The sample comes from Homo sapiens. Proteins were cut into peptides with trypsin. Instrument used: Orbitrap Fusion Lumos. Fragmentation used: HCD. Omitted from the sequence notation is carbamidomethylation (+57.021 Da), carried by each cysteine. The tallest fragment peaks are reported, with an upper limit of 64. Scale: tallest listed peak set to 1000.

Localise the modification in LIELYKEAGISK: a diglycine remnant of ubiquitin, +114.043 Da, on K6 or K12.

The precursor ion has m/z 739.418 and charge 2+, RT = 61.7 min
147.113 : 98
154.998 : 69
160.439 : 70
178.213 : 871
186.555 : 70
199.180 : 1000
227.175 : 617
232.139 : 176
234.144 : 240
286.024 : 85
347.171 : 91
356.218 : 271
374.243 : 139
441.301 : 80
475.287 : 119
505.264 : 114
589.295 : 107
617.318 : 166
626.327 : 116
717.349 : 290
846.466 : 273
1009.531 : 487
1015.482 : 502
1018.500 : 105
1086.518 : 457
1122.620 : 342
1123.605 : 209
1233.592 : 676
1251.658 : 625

Localized to K6: LIELYK[+114.0429]EAGISK. It is K6, and not K12, that fits y1 at 147.113, y2 at 234.144 and y5 at 475.287.

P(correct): 0.99
Fragment matches: y1 at 147.11, a2 at 199.18, b2 at 227.18, y2 at 234.14, b3 at 356.22, y5 at 475.29, y8^2+ at 505.26, y10^2+ at 626.33, y7 at 846.47, y8 at 1009.53, y9 at 1122.62, y10 at 1251.66